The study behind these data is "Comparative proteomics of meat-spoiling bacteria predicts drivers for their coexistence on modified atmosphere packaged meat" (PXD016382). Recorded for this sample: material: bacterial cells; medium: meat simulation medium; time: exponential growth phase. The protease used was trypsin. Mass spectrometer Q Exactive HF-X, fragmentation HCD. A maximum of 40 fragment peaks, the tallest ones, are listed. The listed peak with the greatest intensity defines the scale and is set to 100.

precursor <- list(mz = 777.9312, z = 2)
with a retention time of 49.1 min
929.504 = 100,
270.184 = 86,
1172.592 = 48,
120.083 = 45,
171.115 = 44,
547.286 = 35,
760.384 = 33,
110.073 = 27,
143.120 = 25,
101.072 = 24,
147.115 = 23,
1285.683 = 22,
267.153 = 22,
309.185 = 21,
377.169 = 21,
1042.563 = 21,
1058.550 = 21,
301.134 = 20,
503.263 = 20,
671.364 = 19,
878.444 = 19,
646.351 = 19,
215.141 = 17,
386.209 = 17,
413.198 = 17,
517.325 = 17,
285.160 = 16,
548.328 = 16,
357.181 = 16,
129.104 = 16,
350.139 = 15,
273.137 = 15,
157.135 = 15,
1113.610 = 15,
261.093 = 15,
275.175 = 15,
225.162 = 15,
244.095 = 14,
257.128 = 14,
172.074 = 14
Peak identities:
- 147.115: y1
- 377.169: y3
- 646.351: y6
- 929.504: y9
- 1058.550: y10
- 1172.592: y11
- 1285.683: y12
- 171.115: b2
- 270.184: b3
- 129.104: y1-H2O
- 143.120: a2
- 244.095: int(NE)
- 357.181: int(LNE)
Assignment: GIVLNEPSVVAVDDK (prob. 0.99)
Modifications: none
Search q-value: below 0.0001
Protein's organism: Leuconostoc gelidum
Order not shown by the fragments: G1-I2, P7-V9, V10-V12